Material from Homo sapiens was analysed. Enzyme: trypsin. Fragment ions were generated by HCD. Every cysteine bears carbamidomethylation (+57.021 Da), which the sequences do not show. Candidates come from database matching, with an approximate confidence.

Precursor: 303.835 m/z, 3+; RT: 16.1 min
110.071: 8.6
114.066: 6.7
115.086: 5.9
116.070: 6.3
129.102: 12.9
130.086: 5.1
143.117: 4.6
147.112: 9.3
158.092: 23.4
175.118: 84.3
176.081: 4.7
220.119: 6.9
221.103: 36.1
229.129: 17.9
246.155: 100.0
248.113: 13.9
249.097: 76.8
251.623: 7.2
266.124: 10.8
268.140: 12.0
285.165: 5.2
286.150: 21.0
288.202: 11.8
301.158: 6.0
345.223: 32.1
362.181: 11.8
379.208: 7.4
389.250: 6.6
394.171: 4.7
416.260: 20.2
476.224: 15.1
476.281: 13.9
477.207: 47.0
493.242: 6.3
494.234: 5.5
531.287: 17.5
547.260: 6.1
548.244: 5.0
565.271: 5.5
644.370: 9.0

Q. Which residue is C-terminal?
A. Arginine, i.e. R.

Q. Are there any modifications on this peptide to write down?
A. No.

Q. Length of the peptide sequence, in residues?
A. A total of 8 residues.

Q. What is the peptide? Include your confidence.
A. QHIDAVAR
Match confidence: 0.99

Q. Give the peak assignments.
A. 175.118 is y1 +R; 246.155 is y2 +A; 345.223 is y3 +V; 416.260 is y4 +A; 531.287 is y5 +D; 644.370 is y6 +I; 266.124 is b2 +QH; 379.208 is b3 +I; 494.234 is b4 +D; 565.271 is b5 +A; 158.092 is y1-17; 229.129 is y2-17; 248.113 is b2-18; 249.097 is b2-17; 362.181 is b3-17; 476.224 is b4-18; 477.207 is b4-17; 547.260 is b5-18; 548.244 is b5-17; 110.071 is Imm-H